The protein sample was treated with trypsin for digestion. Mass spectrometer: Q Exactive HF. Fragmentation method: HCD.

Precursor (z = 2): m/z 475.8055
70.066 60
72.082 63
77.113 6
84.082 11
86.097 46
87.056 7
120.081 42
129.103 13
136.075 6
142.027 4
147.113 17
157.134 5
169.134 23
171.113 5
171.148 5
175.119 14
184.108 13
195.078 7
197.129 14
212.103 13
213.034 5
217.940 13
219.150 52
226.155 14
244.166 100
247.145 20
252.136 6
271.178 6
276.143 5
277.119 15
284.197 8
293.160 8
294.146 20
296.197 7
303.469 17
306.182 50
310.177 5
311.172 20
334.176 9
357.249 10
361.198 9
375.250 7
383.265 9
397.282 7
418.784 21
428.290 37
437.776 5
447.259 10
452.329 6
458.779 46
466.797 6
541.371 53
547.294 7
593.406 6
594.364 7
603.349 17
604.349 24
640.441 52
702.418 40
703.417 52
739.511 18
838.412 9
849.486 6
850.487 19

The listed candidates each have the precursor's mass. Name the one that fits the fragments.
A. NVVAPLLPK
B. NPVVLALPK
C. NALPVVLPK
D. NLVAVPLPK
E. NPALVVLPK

Option B, NPVVLALPK. Per candidate, the matched b and y ions number 6 for A, 11 for B, 6 for C, 5 for D and 7 for E.

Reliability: 0.99
Fragment matches: 70.066 = imm P; 72.082 = imm V; 84.082 = imm K-17; 86.097 = imm L/I; 87.056 = a1; 129.103 = y1-18; 147.113 = y1; 169.134 = internal PV-28; 184.108 = a2; 195.078 = b2-17; 197.129 = internal PV; 212.103 = b2; 226.155 = y2-18; 244.166 = y2; 284.197 = internal VLA; 293.160 = b3-18; 294.146 = b3-17; 296.197 = internal PVV; 311.172 = b3; 357.249 = y3; 383.265 = internal VVLA; 397.282 = internal VLAL; 418.784 = y8(2+); 428.290 = y4; 466.797 = parent-18(2+); 541.371 = y5; 593.406 = internal PVVLAL; 594.364 = b6; 640.441 = y6; 739.511 = y7